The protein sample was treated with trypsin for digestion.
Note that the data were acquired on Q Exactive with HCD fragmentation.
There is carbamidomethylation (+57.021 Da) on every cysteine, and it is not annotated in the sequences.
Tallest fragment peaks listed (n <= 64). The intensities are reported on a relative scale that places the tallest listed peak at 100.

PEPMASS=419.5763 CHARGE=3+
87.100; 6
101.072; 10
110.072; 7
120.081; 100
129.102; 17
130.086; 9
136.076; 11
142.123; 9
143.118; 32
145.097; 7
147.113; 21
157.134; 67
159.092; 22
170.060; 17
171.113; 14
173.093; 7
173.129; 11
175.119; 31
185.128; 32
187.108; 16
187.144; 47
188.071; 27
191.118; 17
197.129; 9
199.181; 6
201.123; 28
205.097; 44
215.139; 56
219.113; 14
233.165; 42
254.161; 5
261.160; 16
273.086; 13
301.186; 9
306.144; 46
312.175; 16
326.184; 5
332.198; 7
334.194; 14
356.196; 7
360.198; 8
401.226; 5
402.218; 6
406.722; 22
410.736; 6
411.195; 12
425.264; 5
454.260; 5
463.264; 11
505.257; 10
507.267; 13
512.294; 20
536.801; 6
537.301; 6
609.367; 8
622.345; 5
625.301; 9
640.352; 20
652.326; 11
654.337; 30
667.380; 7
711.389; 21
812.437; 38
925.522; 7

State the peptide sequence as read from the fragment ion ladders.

The precursor at m/z 419.5763, charge 3+, has a neutral mass of 1255.707 Da.

Beginning at water plus a proton (19.018), read the y ions from the C-terminus:
y1 175.119: +156.101 = R
y2 312.175: +137.056 = H
y3 425.264: +113.089 = L/I
y4 512.294: +87.030 = S
y5 640.352: +128.058 = Q
y6 711.389: +71.037 = A
y7 812.437: +101.048 = T
y8 925.522: +113.085 = L/I
The last y ion falls 331.19 short of MH+, which corresponds to an unassigned stretch

b series from the N-terminal end, starting value H+ (1.007):
b2 185.128: +184.121 = a gap, perhaps A + L/I
b3 332.198: +147.070 = F

Reading, N- to C-terminus: [184.121]FLTAQSLHR (unresolved stretches are given as masses). L is written for L/I.

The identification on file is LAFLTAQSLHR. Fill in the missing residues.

LA accounts for the 184.121 gap (calc. 184.121).
Whole peptide: calculated 1255.704 Da, measured 1255.707.

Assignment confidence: 0.99
Fragment matches:
* 101.072 = immonium Q
* 110.072 = immonium H
* 120.081 = immonium F
* 157.134 = a2
* 175.119 = y1
* 185.128 = b2
* 312.175 = y2
* 332.198 = b3
* 356.196 = y6^2+
* 406.722 = y7^2+
* 425.264 = y3
* 454.260 = y8-H2O^2+
* 463.264 = y8^2+
* 512.294 = y4
* 536.801 = y9^2+
* 537.301 = y9^2+ iso1
* 622.345 = y5-H2O
* 640.352 = y5
* 711.389 = y6
* 812.437 = y7
* 925.522 = y8